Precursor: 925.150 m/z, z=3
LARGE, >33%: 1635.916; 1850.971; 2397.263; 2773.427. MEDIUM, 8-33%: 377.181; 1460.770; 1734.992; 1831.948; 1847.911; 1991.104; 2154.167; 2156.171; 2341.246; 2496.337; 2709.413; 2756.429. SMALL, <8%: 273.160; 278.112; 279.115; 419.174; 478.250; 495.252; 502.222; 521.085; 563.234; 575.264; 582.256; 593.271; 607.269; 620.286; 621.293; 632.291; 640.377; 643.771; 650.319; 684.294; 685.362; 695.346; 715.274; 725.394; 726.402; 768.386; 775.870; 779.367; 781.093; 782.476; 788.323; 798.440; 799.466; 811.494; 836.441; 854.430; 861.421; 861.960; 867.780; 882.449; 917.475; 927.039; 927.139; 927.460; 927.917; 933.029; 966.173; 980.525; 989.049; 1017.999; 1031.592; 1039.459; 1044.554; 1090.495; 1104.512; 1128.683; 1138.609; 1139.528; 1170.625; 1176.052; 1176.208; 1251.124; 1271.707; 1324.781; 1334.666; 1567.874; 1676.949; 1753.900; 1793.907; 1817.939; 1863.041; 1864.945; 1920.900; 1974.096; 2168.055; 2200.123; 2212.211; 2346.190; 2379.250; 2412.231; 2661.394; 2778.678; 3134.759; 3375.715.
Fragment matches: y8 at 980.525; b5 at 582.256; b15 at 1793.907; b16 +A at 1864.945; y6-NH3 at 779.367; b16-NH3 at 1847.911; b18-H2O^2 at 1044.554; precursor at 2773.427
Suggested sequence: SLAYM[Oxidation]RPLSIWAM[Oxidation]QLALQQQQHK, probability 0.60; or VRAPLSQSSGSC[Carbamidomethyl]LLEEIELFPERR, probability 0.10
The fragments do not clearly separate these candidates.
Measured neutral mass: 2772.428 Da

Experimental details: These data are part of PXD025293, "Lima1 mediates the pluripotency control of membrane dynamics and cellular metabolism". Sample source (organism): Mus musculus. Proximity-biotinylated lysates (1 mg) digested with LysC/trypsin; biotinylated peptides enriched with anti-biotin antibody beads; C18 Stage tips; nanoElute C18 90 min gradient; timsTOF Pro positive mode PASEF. Conditions of this sample: treatment: proximity-dependent biotinylation of Lima1 interactors; extract: anti-biotin antibody enrichment of biotinylated peptides. The enzyme used for digestion was trypsin. The experiment used timsTOF Pro as its mass spectrometer. Fragment m/z values are singly charged equivalents where a charge could be assigned, and as recorded otherwise.